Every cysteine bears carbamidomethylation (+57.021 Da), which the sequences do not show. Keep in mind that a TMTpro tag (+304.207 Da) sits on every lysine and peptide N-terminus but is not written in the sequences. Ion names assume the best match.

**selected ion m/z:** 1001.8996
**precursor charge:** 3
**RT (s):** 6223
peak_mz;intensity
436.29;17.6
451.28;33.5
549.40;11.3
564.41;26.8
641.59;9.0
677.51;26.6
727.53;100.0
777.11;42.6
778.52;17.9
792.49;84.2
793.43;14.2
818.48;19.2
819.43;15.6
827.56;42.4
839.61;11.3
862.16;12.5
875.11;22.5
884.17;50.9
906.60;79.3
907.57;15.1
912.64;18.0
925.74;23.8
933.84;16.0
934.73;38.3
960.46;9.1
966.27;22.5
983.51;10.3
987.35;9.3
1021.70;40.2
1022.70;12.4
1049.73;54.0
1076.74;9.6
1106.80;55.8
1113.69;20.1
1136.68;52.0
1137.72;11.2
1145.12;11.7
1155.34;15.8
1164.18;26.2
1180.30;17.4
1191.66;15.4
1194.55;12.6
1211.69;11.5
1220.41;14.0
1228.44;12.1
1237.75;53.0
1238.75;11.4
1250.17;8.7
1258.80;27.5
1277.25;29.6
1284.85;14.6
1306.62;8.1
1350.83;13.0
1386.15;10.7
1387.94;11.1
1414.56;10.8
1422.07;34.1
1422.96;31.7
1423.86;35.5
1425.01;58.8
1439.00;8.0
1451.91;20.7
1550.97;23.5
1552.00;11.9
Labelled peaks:
451.28 y1 +K
564.41 y2 +L
677.51 y3 +I
778.52 y4 +T
906.60 y6 +GA
1021.70 y7 +D
1136.68 y8 +N[Deamidated]
1237.75 y9 +T
1350.83 y10 +I
1451.91 y11 +T
1550.97 y12 +V
862.16 y14++ +GD
1106.80 y16++ +GK
1228.44 y18++ +QD
1284.85 y19++ +I
436.29 b1 +M
549.40 b2 +I
792.49 b4 +QD
641.59 b6++ +GK
727.53 b8++ +GD
777.11 b9++ +V
827.56 b10++ +T
884.17 b11++ +I
934.73 b12++ +T
1049.73 b14++ +N[Deamidated]D
1113.69 b16++ +GA
1277.25 b19++ +TIL
875.11 b11-H2O++
925.74 b12-H2O++
1211.69 b18-H2O++
1155.34 b17-H2O++ or y17-H2O++
1164.18 b17++ or y17++
793.43 b4 iso1
907.57 y6 iso1
1022.70 y7 iso1
1137.72 y8 iso1
1238.75 y9 iso1
1552.00 y12 iso1
Candidate sequences:
- MIQDGKGDVTITN[Deamidated]DGATILK (secure)
Molecular formula: C112[13C]21H226N26[15N]6O42S; Calculated mass: 3002.6780 Da; Precursor error: -0.3 ppm; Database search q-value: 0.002; Protein: T-complex protein 1 subunit delta (CCT4, P50991); Location: 60-79; Protein's organism: Homo sapiens; Precursor neutral mass: 3002.677 Da; Stretches of unproven order: Q3-D4, G5-K6, G7-D8, G15-A16

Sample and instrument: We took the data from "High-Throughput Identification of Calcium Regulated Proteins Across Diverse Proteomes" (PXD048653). Sample origin: Homo sapiens. Protein cleavage by trypsin. Spectra were recorded on Orbitrap Eclipse using CID fragmentation. Fragment tolerance: 0.5 m/z.